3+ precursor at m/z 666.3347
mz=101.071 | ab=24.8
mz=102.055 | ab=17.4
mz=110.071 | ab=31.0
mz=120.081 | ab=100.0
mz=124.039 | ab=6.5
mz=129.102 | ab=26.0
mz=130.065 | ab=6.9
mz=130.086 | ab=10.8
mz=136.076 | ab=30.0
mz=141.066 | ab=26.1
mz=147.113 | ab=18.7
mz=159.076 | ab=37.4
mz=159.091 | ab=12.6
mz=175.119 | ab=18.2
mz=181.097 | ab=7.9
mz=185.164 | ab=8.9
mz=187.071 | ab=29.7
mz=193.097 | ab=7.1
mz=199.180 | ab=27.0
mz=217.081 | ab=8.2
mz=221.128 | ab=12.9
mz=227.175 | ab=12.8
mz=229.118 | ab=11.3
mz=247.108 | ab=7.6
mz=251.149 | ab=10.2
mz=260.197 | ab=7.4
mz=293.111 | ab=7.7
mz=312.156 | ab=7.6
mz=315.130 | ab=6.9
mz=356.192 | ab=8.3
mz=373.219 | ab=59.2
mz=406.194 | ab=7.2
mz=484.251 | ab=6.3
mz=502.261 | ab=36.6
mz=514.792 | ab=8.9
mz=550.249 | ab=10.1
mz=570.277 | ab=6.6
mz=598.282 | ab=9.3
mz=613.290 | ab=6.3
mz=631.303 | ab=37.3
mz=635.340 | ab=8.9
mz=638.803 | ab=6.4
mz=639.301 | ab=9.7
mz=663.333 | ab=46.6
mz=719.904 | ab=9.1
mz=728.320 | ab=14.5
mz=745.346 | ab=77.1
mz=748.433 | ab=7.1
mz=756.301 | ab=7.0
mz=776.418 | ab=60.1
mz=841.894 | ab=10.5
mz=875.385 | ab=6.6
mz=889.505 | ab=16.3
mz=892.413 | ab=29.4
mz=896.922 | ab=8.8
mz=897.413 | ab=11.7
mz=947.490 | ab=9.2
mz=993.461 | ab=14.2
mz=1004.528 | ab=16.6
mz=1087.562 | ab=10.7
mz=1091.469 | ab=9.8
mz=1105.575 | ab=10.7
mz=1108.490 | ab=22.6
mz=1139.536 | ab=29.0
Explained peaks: 102.055: Imm-E, 120.081: Imm-F, 136.076: Imm-Y, 175.119: y1, 199.180: internal-IL-CO, 217.081: internal-DT, 227.175: internal-IL, 229.118: internal-LD, 293.111: internal-EY, 356.192: y3-NH3, 373.219: y3, 406.194: internal-EYI, 484.251: y4-H2O, 502.261: y4, 550.249: b4, 613.290: y5-H2O, 631.303: y5, 635.340: a5, 663.333: b5, 728.320: y6-NH3, 745.346: y6, 776.418: b6, 875.385: y7-NH3, 889.505: b7, 892.413: y7, 993.461: y8, 1004.528: b8, 1087.562: b9-H2O, 1091.469: y9-NH3, 1105.575: b9, 1108.490: y9
Rank 1: KEEYILLDTFNEEPTR
Reliability: 99%
Calculated monoisotopic mass: 1995.9789 Da
Share of listed intensity explained: 63%
Bond coverage: 11 of 15
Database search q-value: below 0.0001

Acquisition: The biological material was derived from Marchantia polymorpha. Experimental condition: run type: fraction series; material: thallus with rhizoids; pooled conditions: Tak-1, Tak-2, Mpfer-1, Mpmri-1; extract: strong cation exchange fractionation; fraction: SCX fraction 8. The peptides come from proteins digested with trypsin. Instrument: Q Exactive Plus (fragmentation by HCD).